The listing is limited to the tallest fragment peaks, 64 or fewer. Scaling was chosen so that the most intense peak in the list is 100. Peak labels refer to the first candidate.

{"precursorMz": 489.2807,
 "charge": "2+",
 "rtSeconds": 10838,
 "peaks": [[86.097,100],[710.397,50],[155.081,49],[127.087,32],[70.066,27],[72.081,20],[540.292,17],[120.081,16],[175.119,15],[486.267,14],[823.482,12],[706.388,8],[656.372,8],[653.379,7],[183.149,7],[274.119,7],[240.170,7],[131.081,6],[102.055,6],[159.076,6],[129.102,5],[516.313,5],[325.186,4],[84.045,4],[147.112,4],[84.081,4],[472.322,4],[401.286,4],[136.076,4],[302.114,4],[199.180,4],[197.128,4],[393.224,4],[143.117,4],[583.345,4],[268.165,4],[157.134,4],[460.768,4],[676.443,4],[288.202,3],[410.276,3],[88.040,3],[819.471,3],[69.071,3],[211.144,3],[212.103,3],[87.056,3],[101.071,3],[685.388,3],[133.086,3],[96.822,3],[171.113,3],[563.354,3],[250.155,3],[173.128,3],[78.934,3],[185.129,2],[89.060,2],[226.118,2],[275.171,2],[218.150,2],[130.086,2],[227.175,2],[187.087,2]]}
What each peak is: 175.119 (y1), 393.224 (y3), 540.292 (y4), 653.379 (y5), 710.397 (y6), 823.482 (y7), 460.768 (y8²⁺), 155.081 (b2), 268.165 (b3), 325.186 (b4), 250.155 (b3-H2O), 127.087 (a2), 240.170 (a3), 143.117 (int(IG-CO)), 171.113 (int(IG)), 183.149 (int(PI-CO)), 211.144 (int(PI)), 70.066 (imm(P)), 86.097 (imm(L/I)), 120.081 (imm(F))
Putative peptide: GPIGLFFAR - confident, 99%
Chemical formula: C48H72N12O10
Precursor error: -2.6 ppm
Explained intensity: 66%
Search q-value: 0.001
Measured neutral mass: 976.547 Da
Termini: one end was not made by the enzyme
Stretches of unproven order: F7-A8

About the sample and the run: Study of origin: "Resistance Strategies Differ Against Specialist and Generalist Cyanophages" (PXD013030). Recorded for this sample: organism: Synechococcus; treatment: uninfected. Proteins were proteolysed with trypsin. Spectra were acquired by HCD fragmentation; the instrument was Q Exactive.